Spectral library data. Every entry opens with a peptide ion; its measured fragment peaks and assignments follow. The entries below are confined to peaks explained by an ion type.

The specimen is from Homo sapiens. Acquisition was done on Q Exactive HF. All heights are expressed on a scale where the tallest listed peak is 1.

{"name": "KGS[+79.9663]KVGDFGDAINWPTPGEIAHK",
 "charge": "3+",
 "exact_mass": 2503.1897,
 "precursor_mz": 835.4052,
 "mz_array": [102.055, 110.072, 120.081, 129.103, 130.087, 147.113, 159.092, 169.097, 171.113, 186.124, 199.108, 266.161, 284.123, 284.172, 320.122, 355.210, 417.728, 522.758, 536.229, 605.307, 628.292, 733.396, 751.411, 803.402, 852.457, 931.497, 949.512, 1044.513, 1135.588, 1142.485, 1157.597, 1271.632],
 "intensity_array": [0.08, 0.27, 0.30, 0.43, 0.08, 0.10, 0.36, 0.08, 0.16, 0.10, 0.18, 0.06, 0.08, 0.10, 0.07, 0.07, 0.06, 0.16, 0.08, 0.07, 0.08, 0.09, 0.71, 0.13, 0.11, 0.16, 1.00, 0.13, 0.16, 0.09, 0.12, 0.15],
 "assignment": ["immonium E", "immonium H", "immonium F", "y(1)-H2O+", "y(1)-NH3+", "y(1)+", "immonium W", "b(2)-NH3+", "internal PT-CO", "b(2)+", "internal PT", "y(2)-H2O+", "internal PGE", "y(2)+", "internal GDF", "y(3)+", "y(8)-H2O++", "b(11)-H3PO4++", "b(10)++", "internal PGEIAH", "b(12)++", "y(7)-H2O+", "y(7)+", "y(15)++", "y(8)+", "y(9)-H2O+", "y(9)+", "b(11)-H3PO4+", "y(10)+", "b(11)+", "b(12)-H3PO4+", "b(13)-H3PO4+"]}
Confidence in the match: 99%